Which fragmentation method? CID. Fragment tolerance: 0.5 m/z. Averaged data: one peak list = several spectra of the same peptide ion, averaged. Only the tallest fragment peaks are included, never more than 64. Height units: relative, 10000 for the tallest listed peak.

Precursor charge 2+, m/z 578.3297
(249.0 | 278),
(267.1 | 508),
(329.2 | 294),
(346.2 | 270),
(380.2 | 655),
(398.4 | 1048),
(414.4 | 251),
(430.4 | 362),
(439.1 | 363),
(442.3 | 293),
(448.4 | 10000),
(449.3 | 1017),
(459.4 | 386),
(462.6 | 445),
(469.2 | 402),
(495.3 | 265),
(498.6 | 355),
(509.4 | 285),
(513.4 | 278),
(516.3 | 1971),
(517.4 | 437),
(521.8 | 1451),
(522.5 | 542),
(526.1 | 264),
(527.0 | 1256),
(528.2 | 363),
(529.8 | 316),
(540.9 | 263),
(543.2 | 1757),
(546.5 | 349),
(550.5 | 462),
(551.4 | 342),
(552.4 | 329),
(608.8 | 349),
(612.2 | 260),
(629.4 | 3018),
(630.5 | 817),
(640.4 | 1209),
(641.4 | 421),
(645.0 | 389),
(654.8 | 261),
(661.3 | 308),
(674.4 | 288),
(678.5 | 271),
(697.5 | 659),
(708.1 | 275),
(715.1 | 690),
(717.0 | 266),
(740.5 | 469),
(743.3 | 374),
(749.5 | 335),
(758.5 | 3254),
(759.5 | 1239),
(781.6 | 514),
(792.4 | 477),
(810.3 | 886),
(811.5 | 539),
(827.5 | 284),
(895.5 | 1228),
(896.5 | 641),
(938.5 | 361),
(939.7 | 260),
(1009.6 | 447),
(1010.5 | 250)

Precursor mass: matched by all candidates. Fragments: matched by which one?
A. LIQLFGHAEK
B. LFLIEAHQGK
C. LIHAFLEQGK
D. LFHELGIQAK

Option D. b and y ions that find a matching peak: 3 for A, 5 for B, 3 for C and 16 for D.

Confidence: 99%
Annotated peaks:
346.2  y3
459.4  y4
516.3  y5
629.4  y6
758.5  y7
895.5  y8
448.4  y8 2+
521.8  y9 2+
398.4  b3
527.0  b4
640.4  b5
697.5  b6
810.3  b7
938.5  b8
1009.6  b9
329.2  y3-NH3
442.3  y4-NH3
740.5  y7-H2O
380.2  b3-H2O
509.4  b4-H2O
792.4  b7-H2O
517.4  y5 M+1
630.5  y6 M+1
641.4  b5 M+1
759.5  y7 M+1
896.5  y8 M+1
1010.5  b9 M+1